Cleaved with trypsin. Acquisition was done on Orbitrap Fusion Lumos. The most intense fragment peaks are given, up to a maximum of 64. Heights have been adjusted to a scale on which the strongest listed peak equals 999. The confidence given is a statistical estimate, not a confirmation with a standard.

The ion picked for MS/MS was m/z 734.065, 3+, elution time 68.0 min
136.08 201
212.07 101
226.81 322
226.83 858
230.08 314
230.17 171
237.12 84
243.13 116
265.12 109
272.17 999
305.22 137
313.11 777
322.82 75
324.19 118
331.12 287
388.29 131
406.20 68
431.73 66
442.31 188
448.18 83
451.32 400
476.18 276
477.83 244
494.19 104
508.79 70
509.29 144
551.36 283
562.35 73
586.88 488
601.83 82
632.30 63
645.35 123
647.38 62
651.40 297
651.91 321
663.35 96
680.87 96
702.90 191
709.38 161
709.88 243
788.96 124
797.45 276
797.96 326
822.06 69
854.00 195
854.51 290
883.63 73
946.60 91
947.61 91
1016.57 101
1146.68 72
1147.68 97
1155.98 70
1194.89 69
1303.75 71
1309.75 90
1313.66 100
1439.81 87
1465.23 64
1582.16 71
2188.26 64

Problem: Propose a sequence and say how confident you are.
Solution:
1) NDTYLEYEAFAK[+304.2071]K[+304.2071] (prob. 99%)

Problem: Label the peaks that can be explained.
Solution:
imm. Y 136.08
b2-18 212.07
b2 230.08
internal-TY-28 237.12
internal-LE 243.13
internal-TY 265.12
whole tag 305.22
b3-18 313.11
b3 331.12
internal-YLE 406.20
y2^2 442.31
y1 451.32
b4-18 476.18
y3^2 477.83
b4 494.19
y4^2 551.36
y5^2 586.88
y6^2 651.40
y6^2 iso1 651.91
y8-17^2 788.96
y8^2 797.45
y8^2 iso1 797.96
y9^2 854.00
y9^2 iso1 854.51
y2 883.63

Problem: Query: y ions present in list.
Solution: y1, y2, y3, y4, y5, y6, y8 and y9.

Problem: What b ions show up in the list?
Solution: b2, b3 and b4.